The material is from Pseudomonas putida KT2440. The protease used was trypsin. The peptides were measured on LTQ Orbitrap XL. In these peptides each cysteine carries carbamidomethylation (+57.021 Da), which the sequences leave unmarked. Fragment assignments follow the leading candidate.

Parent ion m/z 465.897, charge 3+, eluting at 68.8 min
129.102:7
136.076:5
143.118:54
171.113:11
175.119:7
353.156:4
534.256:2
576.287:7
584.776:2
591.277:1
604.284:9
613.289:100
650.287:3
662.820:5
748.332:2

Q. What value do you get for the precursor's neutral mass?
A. 1394.669 Da, i.e. (m/z − 1.00728) × 3.

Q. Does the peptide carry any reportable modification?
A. No modifications to list.

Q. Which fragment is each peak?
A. y1 +R 175.119, y4 +NWT 576.287, y6 +GD 748.332, y8++ +YR 534.256, y9++ +T 584.776, y10++ +G 613.289, y11++ +V 662.820, b2 +AV 171.113, y10-H2O++ 604.284, a2 143.118, imm(Y) 136.076

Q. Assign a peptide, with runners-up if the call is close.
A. AVGTYRGDNWTR (99%)

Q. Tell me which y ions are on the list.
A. y1, y4, y6, y8, y9, y10 and y11.

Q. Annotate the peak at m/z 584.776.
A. The annotation at m/z 584.776 is y9++, which stands for the last 9 residues (TYRGDNWTR), charge 2+.

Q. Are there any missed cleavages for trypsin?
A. 1, after R6.

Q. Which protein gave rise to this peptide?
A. Uncharacterized protein (PP_1246, Q88NG3), residues 267 to 278.